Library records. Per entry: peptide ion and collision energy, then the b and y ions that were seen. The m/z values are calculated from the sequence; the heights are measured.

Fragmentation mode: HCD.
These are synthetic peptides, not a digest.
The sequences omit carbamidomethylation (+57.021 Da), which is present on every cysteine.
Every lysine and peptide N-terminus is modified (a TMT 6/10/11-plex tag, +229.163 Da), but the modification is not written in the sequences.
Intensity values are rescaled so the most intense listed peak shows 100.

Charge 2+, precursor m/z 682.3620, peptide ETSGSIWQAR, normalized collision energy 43
  175.119,74 <y1>
  246.156,16 <y2>
  359.213,43 <b1>
  374.215,10 <y3>
  460.260,15 <b2>
  503.259,3 <y9(2+)>
  547.292,9 <b3>
  560.294,12 <y4>
  604.314,23 <b4>
  691.346,100 <b5>
  760.410,6 <y6>
  804.430,53 <b6>
  817.432,11 <y7>
  904.464,12 <y8>
  990.509,10 <b7>
  1005.511,25 <y9>
  1118.568,5 <b8>

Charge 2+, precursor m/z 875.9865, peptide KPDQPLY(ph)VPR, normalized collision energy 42
  175.119,35 <y1>
  272.172,73 <y2>
  371.240,14 <y3>
  512.813,28 <b5(2+)>
  569.355,44 <b6(2+)>
  587.428,100 <b1>
  614.270,7 <y4>
  690.870,17 <b7(2+)>
  727.354,3 <y5>
  799.508,53 <b3>
  824.407,25 <y6>
  927.566,13 <b4>
  952.465,9 <y7>
  1137.703,4 <b6>
  1164.545,31 <y9>
  1576.854,2 <b9>

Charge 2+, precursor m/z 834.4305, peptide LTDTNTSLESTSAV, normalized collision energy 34
  118.086,5 <y1>
  189.123,9 <y2>
  276.155,9 <y3>
  343.254,30 <b1>
  444.302,6 <b2>
  464.235,56 <y5>
  559.329,30 <b3>
  660.377,19 <b4>
  774.419,45 <b5>
  875.467,56 <b6>
  962.499,100 <b7>
  1075.583,55 <b8>
  1204.626,64 <b9>
  1291.658,17 <b10>
  1325.607,5 <y13>

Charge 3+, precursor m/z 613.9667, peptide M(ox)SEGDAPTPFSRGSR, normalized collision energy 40
  175.119,12 <y1>
  238.140,1 <y4(2+)>
  262.151,1 <y2>
  281.656,2 <y5(2+)>
  319.172,7 <y3>
  377.206,3 <b1>
  403.717,19 <y7(2+)>
  454.241,2 <y8(2+)>
  464.238,2 <b2>
  475.274,2 <y4>
  502.767,13 <y9(2+)>
  538.286,100 <y10(2+)>
  562.306,2 <y5>
  624.310,5 <y12(2+)>
  688.831,11 <y13(2+)>
  709.374,2 <y6>
  732.347,8 <y14(2+)>
  765.329,12 <b5>
  806.427,10 <y7>
  836.366,7 <b6>
  907.474,3 <y8>
  1004.527,3 <y9>
  1075.564,2 <y10>

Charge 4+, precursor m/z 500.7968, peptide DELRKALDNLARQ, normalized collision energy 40
  147.076,12 <y1>
  303.178,3 <y2>
  345.197,35 <b1>
  372.216,8 <b4(2+)>
  374.215,16 <y3>
  428.940,5 <b7(3+)>
  467.282,100 <b8(3+)>
  474.240,58 <b2>
  487.299,13 <y4>
  505.296,53 <b9(3+)>
  509.649,27 <y11(3+)>
  542.991,18 <b10(3+)>
  552.663,14 <y12(3+)>
  566.670,25 <b11(3+)>
  586.364,6 <b6(2+)>
  587.324,9 <b3>
  601.342,47 <y5>
  629.377,6 <y9(2+)>
  700.419,5 <b8(2+)>
  716.369,14 <y6>
  743.425,3 <b4>
  757.441,8 <b9(2+)>
  813.983,2 <b10(2+)>
  829.453,5 <y7>
  849.501,3 <b11(2+)>
  900.490,7 <y8>

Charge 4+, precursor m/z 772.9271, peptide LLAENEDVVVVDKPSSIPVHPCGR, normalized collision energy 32
  175.119,5 <y1>
  313.645,12 <y5(2+)>
  343.254,10 <b1>
  411.706,22 <y7(2+)>
  456.338,20 <b2>
  489.224,43 <y4>
  527.375,35 <b3>
  593.324,2 <y14(3+)>
  603.806,5 <y11(2+)>
  656.418,43 <b4>
  659.370,5 <y16(3+)>
  692.393,2 <y17(3+)>
  725.351,5 <y6>
  770.461,32 <b5>
  782.435,67 <y12(2+)>
  822.404,62 <y7>
  839.948,40 <y13(2+)>
  889.483,80 <y14(2+)>
  899.504,10 <b6>
  935.488,2 <y8>
  939.017,100 <y15(2+)>
  942.048,15 <b13(2+)>
  988.551,70 <y16(2+)>
  1014.531,98 <b7>
  1022.520,2 <y9>
  1038.085,12 <y17(2+)>
  1077.607,8 <b16(2+)>
  1095.599,10 <y18(2+)>
  1109.552,2 <y10>
  1113.599,43 <b8>
  1134.149,10 <b17(2+)>
  1206.605,30 <y11>
  1212.667,15 <b9>
  1232.209,5 <b19(2+)>
  1311.736,2 <b10>
  1525.831,2 <b12>

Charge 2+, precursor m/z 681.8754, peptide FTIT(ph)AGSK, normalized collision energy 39
  376.276,53 <y1>
  377.239,75 <b1>
  463.308,19 <y2>
  478.286,88 <b2>
  520.329,55 <y3>
  591.366,100 <y4>

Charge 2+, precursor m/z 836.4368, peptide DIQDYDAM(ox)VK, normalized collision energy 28
  345.197,55 <b1>
  376.276,60 <y1>
  458.281,41 <b2>
  475.344,20 <y2>
  586.340,28 <b3>
  622.380,7 <y3>
  693.417,53 <y4>
  701.367,100 <b4>
  808.444,10 <y5>
  864.430,16 <b5>
  971.507,31 <y6>
  979.457,67 <b6>
  1050.494,12 <b7>
  1086.534,11 <y7>
  1197.530,8 <b8>
  1214.592,9 <y8>
  1296.598,5 <b9>
  1327.677,5 <y9>

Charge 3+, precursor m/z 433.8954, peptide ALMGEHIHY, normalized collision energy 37
  182.081,15 <y1>
  285.145,5 <y4(2+)>
  301.207,84 <b1>
  319.140,43 <y2>
  414.291,100 <b2>
  432.224,6 <y3>
  434.731,15 <b6(2+)>
  545.332,21 <b3>
  569.283,4 <y4>
  602.353,31 <b4>
  731.396,64 <b5>
  755.347,5 <y6>
  868.455,17 <b6>
  886.388,2 <y7>
  981.539,2 <b7>

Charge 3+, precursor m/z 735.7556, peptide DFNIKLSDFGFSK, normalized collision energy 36
  345.197,22 <b1>
  376.276,21 <y1>
  463.308,15 <y2>
  492.266,4 <b2>
  538.829,26 <b5(2+)>
  595.371,20 <b6(2+)>
  606.308,13 <b3>
  610.376,8 <y3>
  638.887,11 <b7(2+)>
  667.398,20 <y4>
  696.400,100 <b8(2+)>
  743.937,8 <y9(2+)>
  769.935,10 <b9(2+)>
  798.445,10 <b10(2+)>
  800.479,5 <y10(2+)>
  814.466,60 <y5>
  857.501,7 <y11(2+)>
  871.980,8 <b11(2+)>
  915.496,3 <b12(2+)>
  929.493,11 <y6>
  931.035,18 <y12(2+)>
  1016.525,35 <y7>
  1129.609,17 <y8>
  1391.793,7 <b8>

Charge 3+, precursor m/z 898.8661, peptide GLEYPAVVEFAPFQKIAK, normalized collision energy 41
  287.192,18 <b1>
  376.276,34 <y1>
  400.276,31 <b2>
  447.313,29 <y2>
  523.360,8 <y5(2+)>
  529.318,100 <b3>
  560.397,21 <y3>
  645.421,34 <y7(2+)>
  680.939,8 <y8(2+)>
  692.382,77 <b4>
  789.434,10 <b5>
  818.995,6 <y10(2+)>
  860.472,71 <b6>
  917.655,13 <y4>
  959.540,37 <b7>
  1058.608,11 <b8>
  1187.651,12 <b9>
  1192.782,5 <y6>
  1289.835,23 <y7>
  1334.719,6 <b10>

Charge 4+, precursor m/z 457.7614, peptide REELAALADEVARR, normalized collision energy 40
  175.119,57 <y1>
  193.639,10 <b1(2+)>
  201.632,10 <y3(2+)>
  251.166,38 <y4(2+)>
  258.161,13 <b2(2+)>
  315.688,78 <y5(2+)>
  322.682,47 <b3(2+)>
  331.220,4 <y2>
  373.201,8 <y6(2+)>
  379.224,20 <b4(2+)>
  402.257,13 <y3>
  408.720,14 <y7(2+)>
  414.742,60 <b5(2+)>
  450.261,100 <b6(2+)>
  465.262,21 <y8(2+)>
  500.780,28 <y9(2+)>
  506.803,50 <b7(2+)>
  536.299,27 <y10(2+)>
  542.322,14 <b8(2+)>
  592.841,8 <y11(2+)>
  599.835,68 <b9(2+)>
  644.357,6 <b3>
  664.356,13 <b10(2+)>
  745.395,7 <y6>
  757.441,6 <b4>
  828.478,10 <b5>
  899.515,20 <b6>
  1012.599,5 <b7>

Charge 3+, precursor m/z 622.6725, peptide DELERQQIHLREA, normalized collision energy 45
  313.174,9 <y5(2+)>
  345.197,100 <b1>
  375.199,14 <y3>
  436.737,17 <b5(2+)>
  474.240,91 <b2>
  488.283,20 <y4>
  500.767,11 <b6(2+)>
  564.796,58 <b7(2+)>
  575.826,8 <y9(2+)>
  587.324,39 <b3>
  621.338,18 <b8(2+)>
  625.342,24 <y5>
  689.867,8 <b9(2+)>
  716.366,35 <b4>
  761.410,11 <y12(2+)>

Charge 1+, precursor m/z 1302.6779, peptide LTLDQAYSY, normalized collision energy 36
  269.113,1 <y2>
  343.254,34 <b1>
  444.302,37 <b2>
  557.386,13 <b3>
  672.413,100 <b4>
  800.472,44 <b5>
  871.509,21 <b6>
  1034.572,5 <b7>
  1121.604,1 <b8>